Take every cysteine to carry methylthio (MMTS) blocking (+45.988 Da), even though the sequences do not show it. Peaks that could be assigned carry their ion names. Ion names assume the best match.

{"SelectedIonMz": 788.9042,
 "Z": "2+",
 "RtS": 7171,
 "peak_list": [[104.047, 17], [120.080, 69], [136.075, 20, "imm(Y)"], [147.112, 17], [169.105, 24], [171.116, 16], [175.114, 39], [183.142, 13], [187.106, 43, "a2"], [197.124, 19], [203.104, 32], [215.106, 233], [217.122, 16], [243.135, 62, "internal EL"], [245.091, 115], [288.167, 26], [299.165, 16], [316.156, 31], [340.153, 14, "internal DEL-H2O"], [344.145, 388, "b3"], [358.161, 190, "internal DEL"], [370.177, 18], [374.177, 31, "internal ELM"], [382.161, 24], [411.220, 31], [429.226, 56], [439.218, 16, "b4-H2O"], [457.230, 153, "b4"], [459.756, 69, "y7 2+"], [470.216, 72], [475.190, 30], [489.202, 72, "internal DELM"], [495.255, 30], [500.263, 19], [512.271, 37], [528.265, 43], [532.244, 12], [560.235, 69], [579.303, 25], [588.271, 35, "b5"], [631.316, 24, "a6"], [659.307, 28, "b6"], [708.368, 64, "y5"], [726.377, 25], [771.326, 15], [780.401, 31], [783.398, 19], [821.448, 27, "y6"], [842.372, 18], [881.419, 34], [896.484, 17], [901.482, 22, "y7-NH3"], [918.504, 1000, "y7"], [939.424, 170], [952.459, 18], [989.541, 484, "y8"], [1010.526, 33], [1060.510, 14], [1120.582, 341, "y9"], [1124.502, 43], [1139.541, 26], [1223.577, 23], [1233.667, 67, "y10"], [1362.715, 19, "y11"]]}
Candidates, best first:
1. VDELMAPIYEQLR (confidence 99%)
Modified residues: none; Formula: C70H113N17O22S; Explained intensity: 66%; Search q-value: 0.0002; Precursor neutral mass: 1575.794 Da

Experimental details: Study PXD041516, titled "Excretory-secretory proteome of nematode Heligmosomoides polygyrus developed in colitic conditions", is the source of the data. The sample material stems from Heligmosomoides polygyrus bakeri. Sample details: material: excretory-secretory products; time: L4 stage (6 days post infection). Digestion of the proteins employed trypsin. Instrument | LTQ Orbitrap Elite.